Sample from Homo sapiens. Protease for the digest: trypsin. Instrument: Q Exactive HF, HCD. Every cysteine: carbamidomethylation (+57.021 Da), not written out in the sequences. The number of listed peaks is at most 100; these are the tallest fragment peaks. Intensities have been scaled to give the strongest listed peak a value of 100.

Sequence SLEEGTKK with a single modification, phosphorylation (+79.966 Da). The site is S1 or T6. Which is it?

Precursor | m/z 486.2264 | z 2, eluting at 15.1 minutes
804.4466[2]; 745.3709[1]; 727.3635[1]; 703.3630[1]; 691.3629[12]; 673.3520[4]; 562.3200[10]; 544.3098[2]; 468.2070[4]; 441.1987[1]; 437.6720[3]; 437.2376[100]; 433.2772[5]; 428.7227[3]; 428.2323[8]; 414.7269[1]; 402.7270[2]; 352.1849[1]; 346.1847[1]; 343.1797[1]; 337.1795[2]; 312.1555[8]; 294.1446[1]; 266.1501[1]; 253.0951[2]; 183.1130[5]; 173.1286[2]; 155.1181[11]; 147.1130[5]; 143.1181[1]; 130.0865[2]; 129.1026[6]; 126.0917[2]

Evidence: y4+ at 433.2772, y5+ at 562.3200 and y6+ at 691.3629. Fits S1. Does not fit T6. The site is S1: S[Phospho]LEEGTKK.

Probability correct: 99%
Marked peaks:
y1-H2O+: 129.1026
y1-NH3+: 130.0865
y1+: 147.1130
b2-H3PO4+: 183.1130
a2+: 253.0951
b3-H3PO4+: 312.1555
y6-H2O++: 337.1795
y6++: 346.1847
y7++: 402.7270
y4+: 433.2772
precursor-H3PO4++: 437.2376
b4-H3PO4+: 441.1987
y5-H2O+: 544.3098
y5+: 562.3200
y6-H2O+: 673.3520
y6+: 691.3629
b7-H3PO4+: 727.3635
y7+: 804.4466